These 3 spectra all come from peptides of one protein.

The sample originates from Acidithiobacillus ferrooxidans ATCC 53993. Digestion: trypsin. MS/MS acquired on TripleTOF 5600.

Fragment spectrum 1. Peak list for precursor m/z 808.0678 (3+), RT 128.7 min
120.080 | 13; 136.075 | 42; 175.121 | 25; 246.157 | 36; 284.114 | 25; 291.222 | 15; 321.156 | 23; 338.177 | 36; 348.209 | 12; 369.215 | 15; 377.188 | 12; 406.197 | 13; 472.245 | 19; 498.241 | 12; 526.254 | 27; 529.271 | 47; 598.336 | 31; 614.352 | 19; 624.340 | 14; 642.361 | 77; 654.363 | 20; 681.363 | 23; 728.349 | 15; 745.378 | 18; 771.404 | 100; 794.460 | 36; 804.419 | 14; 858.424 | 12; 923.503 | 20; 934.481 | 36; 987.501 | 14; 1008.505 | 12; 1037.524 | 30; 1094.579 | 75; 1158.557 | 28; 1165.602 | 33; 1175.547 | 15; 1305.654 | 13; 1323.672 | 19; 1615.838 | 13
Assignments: 175.121 [y1], 338.177 [y2], 598.336 [y4], 745.378 [y5], 987.501 [y7], 1158.557 [y9], 246.157 [b1], 472.245 [b3], 529.271 [b4], 642.361 [b5], 771.404 [b6], 934.481 [b7], 321.156 [y2-NH3], 728.349 [y5-NH3], 794.460 [y6-CH4SO], 923.503 [y7-CH4SO], 1165.602 [y10-CH4SO], 1323.672 [y12-CH4SO], 624.340 [b5-H2O], 1175.547 [b10-H2O], 406.197 [int. LEY], 526.254 [int. PEGLE], 120.080 [F immonium], 136.075 [Y immonium]
Ranked matches: {"[iTRAQ4plex]-TPEGLEYTGTAGNELM[Oxidation]FIYR": 0.99}

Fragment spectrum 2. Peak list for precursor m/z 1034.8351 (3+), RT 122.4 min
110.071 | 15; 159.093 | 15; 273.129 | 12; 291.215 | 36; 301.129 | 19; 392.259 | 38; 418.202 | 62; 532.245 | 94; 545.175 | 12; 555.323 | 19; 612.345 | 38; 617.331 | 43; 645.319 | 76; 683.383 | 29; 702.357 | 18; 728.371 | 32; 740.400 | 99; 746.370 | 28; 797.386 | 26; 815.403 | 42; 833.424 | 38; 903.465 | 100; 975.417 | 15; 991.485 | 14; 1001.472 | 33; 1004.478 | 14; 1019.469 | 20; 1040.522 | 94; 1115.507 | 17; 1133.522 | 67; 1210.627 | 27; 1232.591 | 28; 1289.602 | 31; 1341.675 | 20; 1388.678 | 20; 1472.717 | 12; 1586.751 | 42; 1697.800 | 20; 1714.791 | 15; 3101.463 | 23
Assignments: 291.215 [y1], 392.259 [y2], 555.323 [y3], 612.345 [y4], 683.383 [y5], 740.400 [y6], 903.465 [y7], 1040.522 [y8], 1210.627 [y10], 1341.675 [y11], 1472.717 [y12], 1586.751 [y14], 1714.791 [y15], 418.202 [b3], 532.245 [b4], 645.319 [b5], 746.370 [b6], 833.424 [b7], 1019.469 [b8], 1133.522 [b9], 1232.591 [b10], 1289.602 [b11], 1388.678 [b12], 1697.800 [y15-NH3], 728.371 [b6-H2O], 815.403 [b7-H2O], 1001.472 [b8-H2O], 1115.507 [b9-H2O], 617.331 [a5], 991.485 [a8], 301.129 [int. WN], 110.071 [H immonium], 159.093 [W immonium]
Ranked matches: {"[iTRAQ4plex]-GTDNLTSWNVGVQGGMMGIHYGAGYTK[iTRAQ4plex]": 0.99}

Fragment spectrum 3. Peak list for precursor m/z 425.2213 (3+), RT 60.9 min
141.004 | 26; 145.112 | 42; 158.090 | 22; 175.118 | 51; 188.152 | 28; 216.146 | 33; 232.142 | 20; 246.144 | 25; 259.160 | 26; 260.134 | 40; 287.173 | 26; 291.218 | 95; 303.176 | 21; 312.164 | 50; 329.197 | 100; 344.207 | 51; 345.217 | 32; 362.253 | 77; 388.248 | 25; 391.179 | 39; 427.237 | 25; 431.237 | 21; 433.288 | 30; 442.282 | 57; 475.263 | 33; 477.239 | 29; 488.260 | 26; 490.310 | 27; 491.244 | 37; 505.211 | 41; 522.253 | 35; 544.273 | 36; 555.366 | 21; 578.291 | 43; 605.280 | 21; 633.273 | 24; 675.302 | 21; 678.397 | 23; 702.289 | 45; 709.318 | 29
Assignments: 175.118 [y1], 232.142 [y2], 329.197 [y3], 442.282 [y4], 555.366 [y5], 145.112 [cleaved tag]
Ranked matches: {"[iTRAQ4plex]-NMNQSLLPGR": 0.90}

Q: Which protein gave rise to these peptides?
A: Major outer membrane protein 40 (omp40, Q9Z4J5).

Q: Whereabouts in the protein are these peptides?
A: TPEGLEYTGTAGNELMFIYR (140-159), NMNQSLLPGR (160-169), GTDNLTSWNVGVQGGMMGIHYGAGYTK (252-278).

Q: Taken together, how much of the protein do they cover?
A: The peptides cover 57 of the 404 residues, i.e. 14%.